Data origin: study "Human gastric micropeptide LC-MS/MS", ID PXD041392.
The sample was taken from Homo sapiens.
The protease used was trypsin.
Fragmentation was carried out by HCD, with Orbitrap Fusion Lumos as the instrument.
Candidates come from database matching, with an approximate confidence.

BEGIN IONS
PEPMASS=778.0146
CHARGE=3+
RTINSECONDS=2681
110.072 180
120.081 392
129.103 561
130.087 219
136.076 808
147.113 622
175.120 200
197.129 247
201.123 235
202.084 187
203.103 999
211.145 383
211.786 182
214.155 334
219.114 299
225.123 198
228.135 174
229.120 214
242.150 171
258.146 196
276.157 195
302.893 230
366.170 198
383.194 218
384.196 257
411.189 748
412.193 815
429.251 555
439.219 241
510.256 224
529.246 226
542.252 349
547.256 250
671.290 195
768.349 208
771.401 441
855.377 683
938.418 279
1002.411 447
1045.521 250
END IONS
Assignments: y1 147.11, y2 276.16, y3 439.22, y4 510.26, y6 768.35, y7 855.38, y8 1002.41, b5 547.26, y1-H2O 129.10, y1-NH3 130.09, y2-H2O 258.15, y8-CH4SO 938.42, y11-H2O++ 671.29, b5-H2O 529.25, imm. Y 136.08
Best hit: MTLSNPSELDELM[Oxidation]SEEAYEK
Estimated confidence: fairly high, 90%
Mods: oxidation on M13; Formula: C97H154N22O40S2; Calculated mass: 2331.0134 Da; Share of listed intensity explained: 39%; Bond coverage: 8 of 19; Source protein: Glycine cleavage system H protein, mitochondrial (GCSH, P23434); Protein positions: 147-166; Observed mass: 2331.022 Da